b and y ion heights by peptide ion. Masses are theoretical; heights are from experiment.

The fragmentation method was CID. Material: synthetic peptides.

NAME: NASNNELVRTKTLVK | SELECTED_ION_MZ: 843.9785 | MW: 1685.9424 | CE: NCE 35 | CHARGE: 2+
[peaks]
273.119 0.02 "b3"
359.265 0.10 "y3"
387.162 0.05 "b4"
460.313 0.32 "y4"
501.205 0.07 "b5"
550.278 0.05 "b10²⁺"
588.408 0.07 "y5"
593.880 0.10 "y10²⁺"
614.326 0.07 "b11²⁺"
630.248 0.15 "b6"
650.901 0.07 "y11²⁺"
664.849 0.27 "b12²⁺"
689.456 0.27 "y6"
707.922 0.12 "y12²⁺"
721.392 0.37 "b13²⁺"
743.332 0.12 "b7"
751.438 0.56 "y13²⁺"
770.926 1.00 "b14²⁺"
786.957 0.15 "y14²⁺"
944.625 0.15 "y8"
998.501 0.37 "b9"
1057.709 0.27 "y9"
1099.549 0.44 "b10"
1186.752 0.12 "y10"
1227.644 0.59 "b11"
1300.795 0.05 "y11"
1328.692 0.22 "b12"
1414.838 0.05 "y12"
1441.776 0.24 "b13"
1501.870 0.05 "y13"
1540.844 0.10 "b14"
END

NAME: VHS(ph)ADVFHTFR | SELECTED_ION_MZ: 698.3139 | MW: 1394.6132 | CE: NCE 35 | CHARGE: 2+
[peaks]
237.135 0.54 "b2"
295.602 0.01 "b5²⁺"
322.187 0.10 "y2"
345.136 0.01 "b6²⁺"
354.185 0.03 "y5²⁺"
403.719 0.05 "y6²⁺"
404.133 0.10 "b3"
418.671 0.02 "b7²⁺"
423.235 0.32 "y3"
461.233 0.03 "y7²⁺"
475.170 0.02 "b4"
487.200 0.03 "b8²⁺"
496.751 0.03 "y8²⁺"
537.724 0.03 "b9²⁺"
560.294 0.39 "y4"
580.250 0.15 "y9²⁺"
590.197 0.30 "b5"
611.258 0.07 "b10²⁺"
648.780 0.37 "y10²⁺"
689.265 1.00 "b6"
707.362 0.53 "y5"
806.431 0.42 "y6"
836.334 0.15 "b7"
921.458 0.24 "y7"
973.393 0.15 "b8"
992.495 0.51 "y8"
1074.440 0.03 "b9"
1159.493 0.62 "y9"
1221.509 0.04 "b10"
END

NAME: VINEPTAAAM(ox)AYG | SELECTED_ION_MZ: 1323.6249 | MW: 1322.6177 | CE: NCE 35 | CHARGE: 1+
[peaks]
599.249 0.01 "y6"
654.346 0.02 "b6"
670.286 0.06 "y7"
725.383 0.09 "b7"
771.334 0.03 "y8"
796.420 0.17 "b8"
867.457 0.20 "b9"
868.387 0.42 "y9"
997.430 0.21 "y10"
1014.492 0.27 "b10"
1085.530 0.54 "b11"
1111.472 0.14 "y11"
1248.593 1.00 "b12"
END